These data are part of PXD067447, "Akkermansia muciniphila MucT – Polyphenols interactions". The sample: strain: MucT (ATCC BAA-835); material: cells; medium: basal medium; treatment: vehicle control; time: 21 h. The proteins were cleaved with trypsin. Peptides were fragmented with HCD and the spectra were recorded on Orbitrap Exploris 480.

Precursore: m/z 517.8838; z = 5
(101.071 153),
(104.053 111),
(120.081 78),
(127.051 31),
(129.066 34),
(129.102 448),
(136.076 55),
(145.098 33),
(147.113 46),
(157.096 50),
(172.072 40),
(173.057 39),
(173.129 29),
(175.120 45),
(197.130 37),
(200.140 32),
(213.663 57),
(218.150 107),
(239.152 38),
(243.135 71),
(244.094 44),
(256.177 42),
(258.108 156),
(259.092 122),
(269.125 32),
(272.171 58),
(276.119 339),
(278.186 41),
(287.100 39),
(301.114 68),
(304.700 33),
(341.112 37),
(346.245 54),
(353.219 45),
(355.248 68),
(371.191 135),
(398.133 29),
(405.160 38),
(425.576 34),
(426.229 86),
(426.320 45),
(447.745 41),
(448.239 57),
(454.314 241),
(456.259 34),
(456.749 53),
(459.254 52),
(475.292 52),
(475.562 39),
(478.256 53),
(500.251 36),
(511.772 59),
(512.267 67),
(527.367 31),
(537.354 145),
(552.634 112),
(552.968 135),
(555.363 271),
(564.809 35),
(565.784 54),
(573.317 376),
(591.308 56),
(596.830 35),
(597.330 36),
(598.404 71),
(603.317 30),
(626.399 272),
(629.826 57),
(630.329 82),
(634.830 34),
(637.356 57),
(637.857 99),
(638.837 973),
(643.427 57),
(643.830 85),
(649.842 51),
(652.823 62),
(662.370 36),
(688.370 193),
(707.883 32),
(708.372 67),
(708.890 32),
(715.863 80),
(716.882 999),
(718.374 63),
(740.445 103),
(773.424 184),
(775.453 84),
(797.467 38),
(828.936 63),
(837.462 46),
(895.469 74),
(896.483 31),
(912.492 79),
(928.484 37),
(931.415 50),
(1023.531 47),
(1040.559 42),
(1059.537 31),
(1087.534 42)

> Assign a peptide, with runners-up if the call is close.
VRVVTANGDQLGVMNTRDALEKAK
Posterior probability: 0.99
Other possibilities: none in contention

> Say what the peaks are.
101.07 → imm Q
104.05 → imm M
120.08 → b2-17(2+)
129.10 → y1-18
147.11 → y1
157.10 → int. GV
172.07 → int. NG
173.06 → int. GD
200.14 → y2-18
218.15 → y2
239.15 → b2-17
243.14 → int. LE
244.09 → int. DQ
256.18 → b2
278.19 → b5(2+)
287.10 → int. NGD
301.11 → int. GDQ
304.70 → b6-18(2+)
346.25 → y3
355.25 → b3
426.23 → y11(3+)
426.32 → a4
447.75 → b9-18(2+)
448.24 → b9-17(2+)
454.31 → b4
456.26 → int. RDAL
456.75 → b9(2+)
459.25 → y12(3+)
475.29 → y4
478.26 → y13(3+)
511.77 → b10-18(2+)
512.27 → b10-17(2+)
527.37 → a5
537.35 → b5-18
555.36 → b5
564.81 → y10-17(2+)
573.32 → y10(2+)
596.83 → b12-18(2+)
597.33 → b12-18(2+) M+1
598.40 → a6
626.40 → b6
629.83 → y11-18(2+)
630.33 → y11-17(2+)
638.84 → y11(2+)
688.37 → y12(2+)
707.88 → y13-18(2+)
708.37 → y13-17(2+)
716.88 → y13(2+)
740.45 → b7
773.42 → y14(2+)
797.47 → b8
828.94 → y15-17(2+)
837.46 → y15(2+)
895.47 → b9-17
912.49 → b9
1023.53 → b10-17
1040.56 → b10

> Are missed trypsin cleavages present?
The peptide has 3, after R2, R17 and K22.

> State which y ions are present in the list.
y1, y2, y3, y4, y10, y11, y12, y13, y14 and y15.

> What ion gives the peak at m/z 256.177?
m/z: 256.177 | Ion: b2 | Description: the first 2 residues (VR), charge 1+

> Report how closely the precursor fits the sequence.
From the calculated m/z, 517.8824, an error of +2.7 ppm follows.